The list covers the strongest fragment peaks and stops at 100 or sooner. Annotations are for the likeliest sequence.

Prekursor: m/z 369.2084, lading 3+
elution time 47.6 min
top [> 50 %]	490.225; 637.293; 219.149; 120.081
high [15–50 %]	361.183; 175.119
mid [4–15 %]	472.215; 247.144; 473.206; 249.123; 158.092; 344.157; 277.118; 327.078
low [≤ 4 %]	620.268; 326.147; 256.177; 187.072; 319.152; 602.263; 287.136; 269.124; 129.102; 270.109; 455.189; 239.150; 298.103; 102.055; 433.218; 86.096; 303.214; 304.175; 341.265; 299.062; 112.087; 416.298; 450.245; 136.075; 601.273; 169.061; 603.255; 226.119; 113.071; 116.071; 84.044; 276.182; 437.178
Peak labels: 175.119 y1 +R; 303.214 y2 +K; 416.298 y3 +L; 304.175 b2 +RF; 433.218 b3 +E; 158.092 y1-17; 276.182 a2; 84.044 immonium E-18; 86.096 immonium L/I; 102.055 immonium E; 112.087 immonium R-17; 120.081 immonium F
Putative IDs:
1. RFEQELKR - 0.98
Modifications: none
Calculated mass: 1104.6040 Da
Error: -0.6 ppm
Intensity explained: 20%
Bond coverage: 5 of 7
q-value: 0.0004
Residues whose order the peaks leave open: R1-F2, Q4-E5

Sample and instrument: Conditions of this sample: organism: Saccharomyces cerevisiae. Peptides were produced with trypsin as the protease. Fragmentation mode: HCD.